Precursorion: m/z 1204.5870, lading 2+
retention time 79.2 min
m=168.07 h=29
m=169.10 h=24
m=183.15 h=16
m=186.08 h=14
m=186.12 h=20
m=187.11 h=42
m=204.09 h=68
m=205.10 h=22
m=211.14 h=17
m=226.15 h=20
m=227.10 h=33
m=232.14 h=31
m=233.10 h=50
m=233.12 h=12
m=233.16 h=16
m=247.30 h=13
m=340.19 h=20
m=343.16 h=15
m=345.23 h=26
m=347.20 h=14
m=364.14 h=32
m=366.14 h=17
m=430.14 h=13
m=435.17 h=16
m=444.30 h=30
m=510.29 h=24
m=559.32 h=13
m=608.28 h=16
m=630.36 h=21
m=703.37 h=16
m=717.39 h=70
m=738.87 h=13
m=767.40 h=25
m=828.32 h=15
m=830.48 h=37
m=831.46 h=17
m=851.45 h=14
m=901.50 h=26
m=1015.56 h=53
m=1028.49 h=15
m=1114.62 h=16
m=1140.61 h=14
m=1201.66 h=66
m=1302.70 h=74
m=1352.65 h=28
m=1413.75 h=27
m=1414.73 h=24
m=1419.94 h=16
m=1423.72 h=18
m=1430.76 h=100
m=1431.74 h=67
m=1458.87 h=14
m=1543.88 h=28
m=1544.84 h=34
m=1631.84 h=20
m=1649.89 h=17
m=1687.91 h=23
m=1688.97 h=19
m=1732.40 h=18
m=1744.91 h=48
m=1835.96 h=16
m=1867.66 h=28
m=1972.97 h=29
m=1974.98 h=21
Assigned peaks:
m/z 232.14: y2
m/z 345.23: y3
m/z 444.30: y4
m/z 559.32: y5
m/z 630.36: y6
m/z 717.39: y7
m/z 830.48: y8
m/z 901.50: y9
m/z 1015.56: y10
m/z 1114.62: y11
m/z 1201.66: y12
m/z 1302.70: y13
m/z 1430.76: y14
m/z 1687.91: y17
m/z 1744.91: y18
m/z 1972.97: y19
m/z 233.10: b2
m/z 364.14: b3
m/z 435.17: b4
m/z 1413.75: y14-NH3
m/z 205.10: a2
m/z 169.10: internal SV-H2O
m/z 187.11: internal SV
Peptide call: TMMAC[+125.0477]GGSIQTSVNALSADVLGR picked at isotope +1 (0.90)
Measured neutral mass: 2407.159 Da (M+1 peak)

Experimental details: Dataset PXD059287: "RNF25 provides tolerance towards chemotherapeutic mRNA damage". Taxon: Homo sapiens. The sample: strain: HAP1; material: cells; dose: 5 µM; time: 4 hours; extract: diGly (ubiquitin remnant) peptide enrichment. The sample was digested using trypsin. Instrument used: Q Exactive Plus. Fragmentation used: HCD.